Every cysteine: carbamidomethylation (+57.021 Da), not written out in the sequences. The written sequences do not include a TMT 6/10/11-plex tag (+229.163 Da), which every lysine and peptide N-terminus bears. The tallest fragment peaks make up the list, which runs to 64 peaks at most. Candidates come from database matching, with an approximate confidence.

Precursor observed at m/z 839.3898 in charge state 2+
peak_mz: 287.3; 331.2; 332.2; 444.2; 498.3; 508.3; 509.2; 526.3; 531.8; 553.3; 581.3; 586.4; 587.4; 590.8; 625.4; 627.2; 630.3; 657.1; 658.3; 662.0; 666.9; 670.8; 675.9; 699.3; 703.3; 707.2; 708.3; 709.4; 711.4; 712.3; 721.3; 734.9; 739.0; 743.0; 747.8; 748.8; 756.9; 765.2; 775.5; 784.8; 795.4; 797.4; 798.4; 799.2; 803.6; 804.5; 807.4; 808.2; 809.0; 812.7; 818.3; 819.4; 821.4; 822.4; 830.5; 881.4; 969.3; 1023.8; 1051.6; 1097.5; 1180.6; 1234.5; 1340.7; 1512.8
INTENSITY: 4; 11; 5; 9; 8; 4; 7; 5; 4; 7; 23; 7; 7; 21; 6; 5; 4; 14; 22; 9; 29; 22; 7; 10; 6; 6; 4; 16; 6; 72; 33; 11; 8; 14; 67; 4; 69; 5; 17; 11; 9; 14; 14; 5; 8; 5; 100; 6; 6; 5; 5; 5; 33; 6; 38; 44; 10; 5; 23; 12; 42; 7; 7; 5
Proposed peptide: TLHQGDGLECTAM(ox)
ID confidence: firm
Close rivals: none close
Molecular formula: C65[13C]4H113N18[15N]O25S2 | Monoisotopic mass: 1676.7701 Da | Precursor error: -3.0 ppm | Share of listed intensity explained: 44% | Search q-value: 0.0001 | Neutral mass: 1676.765 Da | Peptide ends: one end was not made by the enzyme | Stretches of unproven order: G5-D6, G7-L8
Ion assignments: 756.9 (b12++), 881.4 (b6), 1180.6 (b9), 830.5 (prec-H2O++), 721.3 (b11++), 581.3 (b3), 1051.6 (b8), 670.8 (b10++), 590.8 (b9++), 709.4 (b4), 797.4 (y7), 1097.5 (y10), 331.2 (b1), 969.3 (y9), 662.0 (b10-H2O++), 444.2 (b2), 498.3 (y4), 1340.7 (b10), 553.3 (a3), 1234.5 (y11), 526.3 (b8++), 1512.8 (b12), 627.2 (y5)

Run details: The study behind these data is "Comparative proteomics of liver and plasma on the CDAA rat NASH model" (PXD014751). The sample comes from Rattus norvegicus. Sample details: strain: Han Wistar (RjHan:WI); time: 12 weeks on diet; diet: CDAA and CSAA animals mixed in one TMT plex. Protease used: trypsin. Mass spectrometer: Orbitrap Fusion Lumos. Fragmentation method: CID. Fragment masses are of low resolution, good to about 0.5 m/z.